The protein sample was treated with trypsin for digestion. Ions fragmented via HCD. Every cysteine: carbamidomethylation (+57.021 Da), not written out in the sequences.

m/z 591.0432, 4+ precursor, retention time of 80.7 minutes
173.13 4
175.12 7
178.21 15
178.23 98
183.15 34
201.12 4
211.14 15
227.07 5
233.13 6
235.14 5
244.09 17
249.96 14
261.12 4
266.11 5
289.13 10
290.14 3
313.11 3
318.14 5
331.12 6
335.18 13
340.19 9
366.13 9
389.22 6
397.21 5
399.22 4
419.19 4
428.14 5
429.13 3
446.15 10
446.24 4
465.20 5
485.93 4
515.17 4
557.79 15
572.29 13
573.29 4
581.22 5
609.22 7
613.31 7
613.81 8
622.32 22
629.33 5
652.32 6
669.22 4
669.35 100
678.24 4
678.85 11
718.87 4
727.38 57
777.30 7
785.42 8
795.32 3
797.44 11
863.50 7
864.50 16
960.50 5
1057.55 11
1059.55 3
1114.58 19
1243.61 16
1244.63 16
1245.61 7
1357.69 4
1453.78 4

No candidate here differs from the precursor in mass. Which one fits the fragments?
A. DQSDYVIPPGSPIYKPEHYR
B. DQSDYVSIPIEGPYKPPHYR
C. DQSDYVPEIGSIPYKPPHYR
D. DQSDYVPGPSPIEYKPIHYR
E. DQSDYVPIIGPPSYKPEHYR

The answer is B.

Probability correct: 0.99
Interpreted peaks: {"173.13": "internal SI-CO", "175.12": "y1", "183.15": "internal IP-CO", "201.12": "internal SI", "211.14": "internal IP", "227.07": "b2-NH3", "233.13": "internal PY-CO", "244.09": "b2", "261.12": "internal PY", "313.11": "b3-H2O", "318.14": "internal GPY", "331.12": "b3", "335.18": "y5++", "340.19": "internal PIE", "366.13": "internal SDY", "389.22": "internal PYK", "397.21": "internal PIEG", "399.22": "y6++", "428.14": "b4-H2O", "429.13": "b4-NH3", "446.15": "b4", "557.79": "y9++", "572.29": "y4", "581.22": "a5", "609.22": "b5", "613.31": "y10-H2O++", "613.81": "y10-NH3++", "622.32": "y10++", "652.32": "y5-NH3", "669.35": "y5", "678.85": "y11++", "718.87": "y12-NH3++", "727.38": "y12++", "777.30": "b7-H2O", "795.32": "b7", "797.44": "y6", "960.50": "y7", "1057.55": "y8", "1059.55": "y18++", "1114.58": "y9", "1243.61": "y10", "1244.63": "y10 isotope"}